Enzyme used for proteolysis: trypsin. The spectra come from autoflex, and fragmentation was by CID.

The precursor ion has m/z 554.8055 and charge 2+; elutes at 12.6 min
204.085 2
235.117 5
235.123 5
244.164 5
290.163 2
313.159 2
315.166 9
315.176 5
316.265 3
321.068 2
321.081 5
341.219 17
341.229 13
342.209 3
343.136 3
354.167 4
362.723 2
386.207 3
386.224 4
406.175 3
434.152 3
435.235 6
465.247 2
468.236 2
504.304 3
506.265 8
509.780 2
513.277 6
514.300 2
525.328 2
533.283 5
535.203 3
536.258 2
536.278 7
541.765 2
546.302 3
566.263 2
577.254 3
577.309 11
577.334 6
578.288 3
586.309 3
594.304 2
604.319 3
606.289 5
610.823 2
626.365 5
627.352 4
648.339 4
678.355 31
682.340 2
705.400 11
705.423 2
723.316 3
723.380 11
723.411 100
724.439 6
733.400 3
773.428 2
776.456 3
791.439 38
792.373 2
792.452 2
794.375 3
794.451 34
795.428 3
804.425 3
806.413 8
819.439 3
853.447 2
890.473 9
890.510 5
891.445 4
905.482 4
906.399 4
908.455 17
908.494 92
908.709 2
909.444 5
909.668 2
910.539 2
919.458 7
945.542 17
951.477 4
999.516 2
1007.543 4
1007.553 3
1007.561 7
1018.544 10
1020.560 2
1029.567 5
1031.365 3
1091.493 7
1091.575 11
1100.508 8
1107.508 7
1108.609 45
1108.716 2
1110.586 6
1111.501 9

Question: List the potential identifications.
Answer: TVNAPLHAGTK
Estimated probability: 99%

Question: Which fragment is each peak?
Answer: 513.277 y5, 626.365 y6, 723.411 y7, 794.451 y8, 908.494 y9, 1007.561 y10, 315.166 b3, 386.207 b4, 733.400 b7, 705.400 y7-H2O, 890.473 y9-H2O, 465.247 b5-H2O, 1108.609 prec, 577.309 internal-PLHAGT

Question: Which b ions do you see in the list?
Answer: b3, b4 and b7.

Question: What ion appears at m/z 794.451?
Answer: The signal at m/z 794.451 is annotated y8: the last 8 residues (APLHAGTK), charge 1+.

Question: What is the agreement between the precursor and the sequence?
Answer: Error -6.5 ppm vs. calculated m/z 554.8091.

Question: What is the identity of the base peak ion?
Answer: m/z 723.411 is labelled y7, which refers to the last 7 residues (PLHAGTK), charge 1+.